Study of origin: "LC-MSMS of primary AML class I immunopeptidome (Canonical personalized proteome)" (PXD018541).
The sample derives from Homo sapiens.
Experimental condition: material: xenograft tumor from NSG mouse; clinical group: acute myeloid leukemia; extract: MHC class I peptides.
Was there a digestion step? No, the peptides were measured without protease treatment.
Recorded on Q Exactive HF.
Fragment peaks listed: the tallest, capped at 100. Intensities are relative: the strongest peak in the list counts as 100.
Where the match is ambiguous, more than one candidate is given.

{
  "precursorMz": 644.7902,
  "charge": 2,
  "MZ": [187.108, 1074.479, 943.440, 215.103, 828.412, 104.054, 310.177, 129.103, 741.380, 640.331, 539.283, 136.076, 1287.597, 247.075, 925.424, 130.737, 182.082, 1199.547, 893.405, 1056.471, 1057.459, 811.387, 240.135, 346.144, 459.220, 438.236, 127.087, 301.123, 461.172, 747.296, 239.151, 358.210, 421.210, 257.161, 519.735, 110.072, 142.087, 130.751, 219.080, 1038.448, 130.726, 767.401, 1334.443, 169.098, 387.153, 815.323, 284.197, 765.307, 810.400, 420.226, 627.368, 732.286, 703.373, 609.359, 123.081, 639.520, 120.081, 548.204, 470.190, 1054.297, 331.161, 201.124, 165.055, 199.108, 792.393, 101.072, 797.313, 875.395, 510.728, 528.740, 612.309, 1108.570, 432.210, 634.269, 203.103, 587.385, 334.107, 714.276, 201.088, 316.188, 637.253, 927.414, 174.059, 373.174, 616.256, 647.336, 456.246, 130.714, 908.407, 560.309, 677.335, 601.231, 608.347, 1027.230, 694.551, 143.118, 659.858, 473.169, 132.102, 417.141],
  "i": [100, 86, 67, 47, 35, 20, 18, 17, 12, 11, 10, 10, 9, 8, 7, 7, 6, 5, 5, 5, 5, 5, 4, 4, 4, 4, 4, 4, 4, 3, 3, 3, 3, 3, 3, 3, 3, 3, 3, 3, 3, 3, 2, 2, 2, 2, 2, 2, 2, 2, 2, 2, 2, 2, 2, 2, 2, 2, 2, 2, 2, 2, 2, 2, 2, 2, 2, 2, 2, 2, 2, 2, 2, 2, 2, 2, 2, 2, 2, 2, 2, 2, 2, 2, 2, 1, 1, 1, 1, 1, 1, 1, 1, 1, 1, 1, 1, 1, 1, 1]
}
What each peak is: [(182.082, "y1"), (310.177, "y2"), (438.236, "y3"), (539.283, "y4"), (640.331, "y5"), (741.380, "y6"), (828.412, "y7"), (943.440, "y8"), (1074.479, "y9"), (215.103, "b2"), (346.144, "b3"), (461.172, "b4"), (548.204, "b5"), (420.226, "y3-H2O"), (421.210, "y3-NH3"), (810.400, "y7-H2O"), (811.387, "y7-NH3"), (925.424, "y8-H2O"), (1056.471, "y9-H2O"), (1057.459, "y9-NH3"), (528.740, "y9-H2O^2+"), (732.286, "b7-H2O"), (187.108, "a2"), (203.103, "int. TT"), (219.080, "int. MD-CO"), (247.075, "int. MD"), (257.161, "int. QK"), (331.161, "int. TTQ"), (334.107, "int. MDS"), (358.210, "int. TQK"), (432.210, "int. TTTQ"), (101.072, "imm. Q"), (104.054, "imm. M"), (136.076, "imm. Y")]
Sequence: DVMDSTTTQKY
Conf.: 99%
Mods: none | Chemical formula: C53H85N13O22S | Error: +0.4 ppm | Matched intensity: 74% | Cleavages seen: 9 of 10 | From protein: Pre-mRNA-processing-splicing factor 8 (PRPF8, Q6P2Q9) | Location: 1650-1660 | Precursor neutral mass: 1287.566 Da | Residues whose order the peaks leave open: D1-V2